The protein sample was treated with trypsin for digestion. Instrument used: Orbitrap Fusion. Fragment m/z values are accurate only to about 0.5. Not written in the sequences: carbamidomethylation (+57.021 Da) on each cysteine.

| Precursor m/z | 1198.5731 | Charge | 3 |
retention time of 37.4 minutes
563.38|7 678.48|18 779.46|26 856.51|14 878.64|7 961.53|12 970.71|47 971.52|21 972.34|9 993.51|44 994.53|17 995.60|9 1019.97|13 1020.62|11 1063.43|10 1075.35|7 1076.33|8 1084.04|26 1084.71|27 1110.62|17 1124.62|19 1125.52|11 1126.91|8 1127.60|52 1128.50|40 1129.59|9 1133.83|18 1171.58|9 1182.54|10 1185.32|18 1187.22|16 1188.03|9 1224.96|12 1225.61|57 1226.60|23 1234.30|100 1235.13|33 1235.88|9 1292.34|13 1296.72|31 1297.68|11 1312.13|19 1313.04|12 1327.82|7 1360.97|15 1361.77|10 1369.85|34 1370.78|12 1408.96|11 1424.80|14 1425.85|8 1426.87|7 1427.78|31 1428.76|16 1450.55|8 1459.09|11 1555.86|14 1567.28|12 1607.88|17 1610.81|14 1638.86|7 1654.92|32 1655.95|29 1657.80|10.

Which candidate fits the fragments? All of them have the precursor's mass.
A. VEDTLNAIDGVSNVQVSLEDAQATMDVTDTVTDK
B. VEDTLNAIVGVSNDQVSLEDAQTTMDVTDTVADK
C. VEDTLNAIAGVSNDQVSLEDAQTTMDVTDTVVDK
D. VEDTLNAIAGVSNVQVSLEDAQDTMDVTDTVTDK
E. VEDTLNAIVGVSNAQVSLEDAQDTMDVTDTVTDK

VEDTLNAIDGVSNVQVSLEDAQATMDVTDTVTDK, option A.

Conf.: 99%
Ions assigned:
563.38,y5+
678.48,y6+
779.46,y7+
856.51,b8+
878.64,y8+
961.53,y18-H2O++
970.71,y18++
993.51,y9+
994.53,y9+ isotope
1019.97,y19++
1084.04,y20++
1110.62,b11-NH3+
1124.62,y10+
1125.52,y10+ isotope
1127.60,b11+
1128.50,b11+ isotope
1133.83,y21++
1185.32,b23++
1225.61,y11+
1226.60,y11+ isotope
1234.30,y23++
1292.34,b25-H2O++
1296.72,y12+
1297.68,y12+ isotope
1312.13,y25++
1369.85,y26++
1424.80,y13+
1425.85,y13+ isotope
1427.78,b14+
1428.76,b14+ isotope
1459.09,b28++
1555.86,b15+
1610.81,y15+
1654.92,b16+
1655.95,b16+ isotope